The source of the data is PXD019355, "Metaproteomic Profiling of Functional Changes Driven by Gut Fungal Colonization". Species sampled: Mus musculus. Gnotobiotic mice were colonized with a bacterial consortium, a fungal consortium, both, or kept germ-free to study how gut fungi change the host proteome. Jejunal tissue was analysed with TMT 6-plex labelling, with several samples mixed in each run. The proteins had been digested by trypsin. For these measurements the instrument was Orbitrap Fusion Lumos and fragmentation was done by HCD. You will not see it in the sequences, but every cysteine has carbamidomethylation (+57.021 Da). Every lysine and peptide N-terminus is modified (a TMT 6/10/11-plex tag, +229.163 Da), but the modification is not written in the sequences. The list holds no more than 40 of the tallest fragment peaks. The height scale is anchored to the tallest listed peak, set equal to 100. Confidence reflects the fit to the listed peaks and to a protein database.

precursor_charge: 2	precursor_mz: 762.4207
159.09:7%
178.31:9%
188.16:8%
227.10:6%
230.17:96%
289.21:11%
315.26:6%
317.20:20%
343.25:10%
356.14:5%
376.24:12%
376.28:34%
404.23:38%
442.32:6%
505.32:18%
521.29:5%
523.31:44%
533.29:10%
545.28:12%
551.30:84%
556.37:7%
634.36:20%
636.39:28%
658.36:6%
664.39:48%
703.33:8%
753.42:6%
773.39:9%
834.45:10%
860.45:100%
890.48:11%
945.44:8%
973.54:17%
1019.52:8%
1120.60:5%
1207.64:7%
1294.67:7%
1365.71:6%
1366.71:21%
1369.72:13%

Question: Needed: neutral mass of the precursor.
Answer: That works out to 1522.827 Da: (m/z − 1.00728) × 2.

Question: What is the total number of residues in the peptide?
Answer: Number of residues: 9.

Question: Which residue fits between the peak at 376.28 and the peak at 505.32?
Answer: Spacing 129.04 -> glutamate (E), residue mass 129.04.

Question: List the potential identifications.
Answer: SSFLPEEEK, secure

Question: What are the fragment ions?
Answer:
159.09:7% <unassigned>
178.31:9% <unassigned>
188.16:8% <unassigned>
227.10:6% <internal PE>
230.17:96% <intact tag>
289.21:11% <a1>
315.26:6% <unassigned>
317.20:20% <b1>
343.25:10% <unassigned>
356.14:5% <internal PEE>
376.24:12% <a2>
376.28:34% <y1>
404.23:38% <b2>
442.32:6% <unassigned>
505.32:18% <y2>
521.29:5% <unassigned>
523.31:44% <a3>
533.29:10% <b3-H2O>
545.28:12% <unassigned>
551.30:84% <b3>
556.37:7% <unassigned>
634.36:20% <y3>
636.39:28% <a4>
658.36:6% <unassigned>
664.39:48% <b4>
703.33:8% <unassigned>
753.42:6% <parent-H2O^2>
773.39:9% <unassigned>
834.45:10% <unassigned>
860.45:100% <y5>
890.48:11% <b6>
945.44:8% <unassigned>
973.54:17% <y6>
1019.52:8% <b7>
1120.60:5% <y7>
1207.64:7% <y8>
1294.67:7% <unassigned>
1365.71:6% <unassigned>
1366.71:21% <unassigned>
1369.72:13% <unassigned>